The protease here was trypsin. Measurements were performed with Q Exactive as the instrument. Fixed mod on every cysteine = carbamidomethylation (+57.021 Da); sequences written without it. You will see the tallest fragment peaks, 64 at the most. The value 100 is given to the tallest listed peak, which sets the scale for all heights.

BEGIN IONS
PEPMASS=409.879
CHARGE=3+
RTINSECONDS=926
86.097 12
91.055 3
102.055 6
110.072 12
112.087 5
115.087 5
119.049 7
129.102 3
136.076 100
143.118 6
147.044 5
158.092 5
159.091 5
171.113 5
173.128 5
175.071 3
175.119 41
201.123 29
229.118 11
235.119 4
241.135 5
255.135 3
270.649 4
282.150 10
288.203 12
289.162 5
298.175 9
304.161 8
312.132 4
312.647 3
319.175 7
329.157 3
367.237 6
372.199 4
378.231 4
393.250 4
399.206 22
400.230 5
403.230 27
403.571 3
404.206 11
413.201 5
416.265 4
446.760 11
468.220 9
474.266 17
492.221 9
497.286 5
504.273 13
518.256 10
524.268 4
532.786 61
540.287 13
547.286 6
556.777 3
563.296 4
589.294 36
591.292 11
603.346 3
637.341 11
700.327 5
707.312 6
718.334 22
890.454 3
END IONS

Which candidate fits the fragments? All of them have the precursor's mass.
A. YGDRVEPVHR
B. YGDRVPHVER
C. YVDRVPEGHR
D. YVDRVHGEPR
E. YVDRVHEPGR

Option B, YGDRVPHVER. A count of matched b and y ions gives 8 for A, 13 for B, 2 for C, 2 for D and 2 for E.

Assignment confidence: very strong
Interpreted peaks: 102.06 (immonium E), 110.07 (immonium H), 112.09 (immonium R-NH3), 136.08 (immonium Y), 158.09 (y1-NH3), 175.12 (y1), 201.12 (int(VE-CO)), 229.12 (int(VE)), 235.12 (int(PH)), 270.65 (y4^2), 298.18 (y7^3), 304.16 (y2), 319.18 (y5^2), 329.16 (int(GDR)), 403.23 (y3), 404.21 (precursor-NH3^3), 413.20 (b7^2), 446.76 (y7^2), 492.22 (b4), 504.27 (y8^2), 518.26 (b9-H2O^2), 524.27 (y9-NH3^2), 532.79 (y9^2), 540.29 (y4), 563.30 (a5), 591.29 (b5), 637.34 (y5)